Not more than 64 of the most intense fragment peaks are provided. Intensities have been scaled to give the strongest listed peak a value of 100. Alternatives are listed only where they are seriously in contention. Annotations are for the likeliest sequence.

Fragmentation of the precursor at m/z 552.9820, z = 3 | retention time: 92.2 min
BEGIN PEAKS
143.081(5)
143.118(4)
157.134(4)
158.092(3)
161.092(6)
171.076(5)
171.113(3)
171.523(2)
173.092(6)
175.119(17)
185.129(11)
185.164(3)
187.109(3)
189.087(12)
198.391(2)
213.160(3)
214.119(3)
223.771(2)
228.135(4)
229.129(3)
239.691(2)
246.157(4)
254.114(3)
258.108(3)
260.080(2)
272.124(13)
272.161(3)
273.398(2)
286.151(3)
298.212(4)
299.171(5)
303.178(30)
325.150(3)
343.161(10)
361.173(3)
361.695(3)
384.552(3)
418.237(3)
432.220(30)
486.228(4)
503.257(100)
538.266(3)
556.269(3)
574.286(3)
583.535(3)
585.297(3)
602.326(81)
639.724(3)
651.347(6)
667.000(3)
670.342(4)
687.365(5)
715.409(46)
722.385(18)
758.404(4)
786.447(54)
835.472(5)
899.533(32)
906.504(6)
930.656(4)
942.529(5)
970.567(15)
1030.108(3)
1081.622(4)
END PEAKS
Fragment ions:
y1: 175.119
y2: 246.157
y3: 303.178
y4: 432.220
y5: 503.257
y6: 602.326
y7: 715.409
y8: 786.447
y9: 899.533
y10: 970.567
b2: 189.087
b4: 361.173
b6: 574.286
b7: 687.365
b8: 758.404
b10: 942.529
y1-NH3: 158.092
y2-NH3: 229.129
y3-NH3: 286.151
y5-NH3: 486.228
y6-NH3: 585.297
b2-H2O: 171.076
b3-H2O: 272.124
b4-H2O: 343.161
b6-H2O: 556.269
b7-NH3: 670.342
a2: 161.092
int(AV-CO): 143.118
int(LA-CO): 157.134
int(AV): 171.113
int(TA): 173.092
int(LA): 185.129
int(LV-CO): 185.164
int(LV): 213.160
int(VN): 214.119
int(NL): 228.135
int(AEG): 258.108
int(TAV): 272.161
int(LAL): 298.212
int(NLA): 299.171
Matches: {"STTAVNLALALVAEGAR": "99%"}
Mods: none
Chemical formula: C71H125N21O24
Intensity explained: 85%
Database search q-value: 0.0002
Observed mass: 1655.924 Da
Residues whose order the peaks leave open: S1-T2, T3-A4, V5-N6

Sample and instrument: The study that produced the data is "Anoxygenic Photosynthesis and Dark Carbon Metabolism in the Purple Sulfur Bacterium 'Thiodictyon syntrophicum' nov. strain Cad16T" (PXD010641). The origin of the sample is Candidatus Thiodictyon syntrophicum str. Cad16. Sample conditions: strain: Cad16T; genome: GCA_002813775.1; material: cells from in situ dialysis bag culture; medium: autotrophic Pfennig's medium II; setting: Lake Cadagno chemocline, in situ. The sample was digested using trypsin. Acquisition: HCD on Q Exactive.